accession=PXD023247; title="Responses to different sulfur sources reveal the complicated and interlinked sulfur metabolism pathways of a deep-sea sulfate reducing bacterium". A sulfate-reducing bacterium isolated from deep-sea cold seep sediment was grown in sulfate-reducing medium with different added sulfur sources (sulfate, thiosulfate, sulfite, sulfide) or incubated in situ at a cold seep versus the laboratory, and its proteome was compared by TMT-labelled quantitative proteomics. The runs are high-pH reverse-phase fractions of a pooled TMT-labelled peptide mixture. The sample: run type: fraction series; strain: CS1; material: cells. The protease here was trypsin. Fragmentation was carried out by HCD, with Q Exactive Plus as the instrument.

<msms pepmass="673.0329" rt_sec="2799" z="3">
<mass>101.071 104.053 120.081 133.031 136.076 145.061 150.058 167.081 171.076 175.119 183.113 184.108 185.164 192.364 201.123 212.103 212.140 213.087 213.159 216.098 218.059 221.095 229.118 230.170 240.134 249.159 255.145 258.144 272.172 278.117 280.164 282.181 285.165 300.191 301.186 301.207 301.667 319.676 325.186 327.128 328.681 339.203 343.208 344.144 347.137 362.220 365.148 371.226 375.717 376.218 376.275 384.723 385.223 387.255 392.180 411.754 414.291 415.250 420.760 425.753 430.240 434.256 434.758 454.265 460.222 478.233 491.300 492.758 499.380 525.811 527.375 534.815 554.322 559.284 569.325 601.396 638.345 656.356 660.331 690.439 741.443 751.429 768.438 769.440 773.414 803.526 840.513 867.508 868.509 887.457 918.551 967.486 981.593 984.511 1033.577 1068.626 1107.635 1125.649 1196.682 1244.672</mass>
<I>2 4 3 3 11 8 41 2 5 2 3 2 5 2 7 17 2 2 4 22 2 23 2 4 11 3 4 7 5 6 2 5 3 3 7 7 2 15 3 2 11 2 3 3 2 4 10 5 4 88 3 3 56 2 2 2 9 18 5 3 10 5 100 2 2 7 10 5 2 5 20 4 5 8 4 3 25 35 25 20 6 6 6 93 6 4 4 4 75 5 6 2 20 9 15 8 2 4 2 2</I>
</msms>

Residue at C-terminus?
R, that is, arginine.

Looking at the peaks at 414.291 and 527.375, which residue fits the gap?
The spacing comes out at 113.084. That corresponds to leucine or isoleucine (L/I), residue mass 113.084.

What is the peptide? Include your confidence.
(tmt)-ALIYLDDPNITESAPR (prob. 0.99)

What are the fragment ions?
y1 175.119; y2 272.172; y3 343.208; y4 430.240; y5 559.284; y6 660.331; y7 773.414; y8 887.457; y9 984.511; y9^2 492.758; b1 301.207; b2 414.291; b3 527.375; b4 690.439; b5 803.526; b6 918.551; b7 1033.577; b9 1244.672; y2-17 255.145; y9-17 967.486; a3 499.380; Y immonium 136.076; intact tag 230.170

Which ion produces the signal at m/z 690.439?
The peak at m/z 690.439 is b4: the first 4 residues (ALIY), charge 1+.